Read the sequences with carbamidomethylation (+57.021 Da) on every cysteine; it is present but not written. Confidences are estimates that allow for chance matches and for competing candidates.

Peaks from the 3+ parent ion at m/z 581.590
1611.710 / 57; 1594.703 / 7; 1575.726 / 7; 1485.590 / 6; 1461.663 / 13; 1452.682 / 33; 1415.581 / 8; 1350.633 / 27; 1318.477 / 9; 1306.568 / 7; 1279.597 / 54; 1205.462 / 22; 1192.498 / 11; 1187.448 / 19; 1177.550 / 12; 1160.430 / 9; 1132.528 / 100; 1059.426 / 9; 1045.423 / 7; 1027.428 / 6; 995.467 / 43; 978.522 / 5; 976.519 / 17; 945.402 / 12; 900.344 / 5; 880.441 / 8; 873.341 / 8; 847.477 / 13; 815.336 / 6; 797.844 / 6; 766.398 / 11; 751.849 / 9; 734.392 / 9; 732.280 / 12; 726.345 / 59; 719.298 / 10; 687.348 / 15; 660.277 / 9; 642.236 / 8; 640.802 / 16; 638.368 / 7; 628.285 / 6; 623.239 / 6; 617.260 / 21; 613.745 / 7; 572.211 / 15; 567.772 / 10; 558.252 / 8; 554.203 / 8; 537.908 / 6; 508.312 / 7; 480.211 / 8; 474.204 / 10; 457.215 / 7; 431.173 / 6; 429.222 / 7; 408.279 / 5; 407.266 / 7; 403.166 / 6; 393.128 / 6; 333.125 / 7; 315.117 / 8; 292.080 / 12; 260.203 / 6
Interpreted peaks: {"y3 +FLK": 407.27, "y4 +T": 508.31, "y6 +EE": 766.40, "y7 +N": 880.44, "y8 +D": 995.47, "y9 +H": 1132.53, "y10 +F": 1279.60, "y11 +A": 1350.63, "y12++ +T": 726.35, "y13 +C": 1611.71, "y13+++": 537.91, "b2 +MC": 292.08, "b3 +T": 393.13, "y9-NH3++": 558.25, "y13-NH3++": 797.84, "b11-H2O": 1318.48, "internal-CTA": 333.13}
Candidate: MCTAFHDNEETFLK, 0.99
Modified residues: only the fixed ones | Formula: C75H111N19O25S2 | Theoretical neutral mass: 1741.7440 Da | Matched intensity: 47% | Bond coverage: 10 of 13 | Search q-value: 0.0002 | Taxon: Homo sapiens | Neutral mass: 1741.748 Da | Termini: one end was not made by the enzyme

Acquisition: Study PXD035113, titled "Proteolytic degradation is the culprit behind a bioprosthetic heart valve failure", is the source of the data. Biological source: Homo sapiens. For digestion, trypsin was used. Spectra from maXis.